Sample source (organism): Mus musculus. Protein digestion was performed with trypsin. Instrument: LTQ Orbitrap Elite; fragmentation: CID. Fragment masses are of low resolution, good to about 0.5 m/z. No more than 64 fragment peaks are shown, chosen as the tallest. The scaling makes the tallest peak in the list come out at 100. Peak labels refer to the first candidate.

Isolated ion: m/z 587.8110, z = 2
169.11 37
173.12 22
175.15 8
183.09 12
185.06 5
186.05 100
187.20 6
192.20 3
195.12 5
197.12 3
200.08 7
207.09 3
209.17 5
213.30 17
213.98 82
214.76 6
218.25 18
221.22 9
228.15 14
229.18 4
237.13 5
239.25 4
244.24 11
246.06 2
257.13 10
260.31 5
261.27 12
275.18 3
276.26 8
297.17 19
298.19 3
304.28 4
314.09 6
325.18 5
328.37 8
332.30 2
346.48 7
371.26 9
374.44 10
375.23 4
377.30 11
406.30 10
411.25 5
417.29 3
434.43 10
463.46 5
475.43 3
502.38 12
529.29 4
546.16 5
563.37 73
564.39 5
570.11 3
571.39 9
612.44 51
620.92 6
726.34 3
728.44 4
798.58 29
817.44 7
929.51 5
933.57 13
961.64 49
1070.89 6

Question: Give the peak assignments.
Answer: 218.25 y2 +AK, 612.44 y6, 371.26 y7++ +E, 798.58 y8 +G, 961.64 y9 +Y, 377.30 b3 +NVY, 434.43 b4 +G, 563.37 b5 +E, 197.12 b2-NH3, 417.29 b4-NH3, 186.05 a2, 406.30 a4, 564.39 b5 iso1

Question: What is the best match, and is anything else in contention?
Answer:
- NVYGEPPSLAK [0.98]

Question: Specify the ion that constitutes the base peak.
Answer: Peak at m/z 186.05, assigned a2: the first 2 residues (NV), charge 1+, minus CO.

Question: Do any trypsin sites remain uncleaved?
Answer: No, none.